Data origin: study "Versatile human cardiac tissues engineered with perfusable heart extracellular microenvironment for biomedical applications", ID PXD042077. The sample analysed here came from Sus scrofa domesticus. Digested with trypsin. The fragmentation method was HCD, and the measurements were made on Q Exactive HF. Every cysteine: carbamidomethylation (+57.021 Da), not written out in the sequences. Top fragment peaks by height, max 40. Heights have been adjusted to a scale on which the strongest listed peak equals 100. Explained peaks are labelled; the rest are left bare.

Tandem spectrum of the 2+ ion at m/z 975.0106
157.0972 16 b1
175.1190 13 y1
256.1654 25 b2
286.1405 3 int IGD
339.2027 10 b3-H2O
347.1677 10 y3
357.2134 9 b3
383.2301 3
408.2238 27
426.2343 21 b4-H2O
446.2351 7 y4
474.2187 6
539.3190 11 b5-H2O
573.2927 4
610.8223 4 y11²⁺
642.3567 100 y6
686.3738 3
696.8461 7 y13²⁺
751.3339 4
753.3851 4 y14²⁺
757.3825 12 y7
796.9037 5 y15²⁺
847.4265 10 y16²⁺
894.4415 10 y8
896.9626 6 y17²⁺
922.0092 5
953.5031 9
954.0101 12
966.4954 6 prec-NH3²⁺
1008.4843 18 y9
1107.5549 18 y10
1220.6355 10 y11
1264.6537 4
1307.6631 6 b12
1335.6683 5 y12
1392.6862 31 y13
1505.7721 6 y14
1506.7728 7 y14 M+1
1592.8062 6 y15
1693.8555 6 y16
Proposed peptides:
1) [Carbamyl]-LVTSIGDIVNHDPVVGDR (more likely than not, 80%)
Measured neutral mass: 1948.007 Da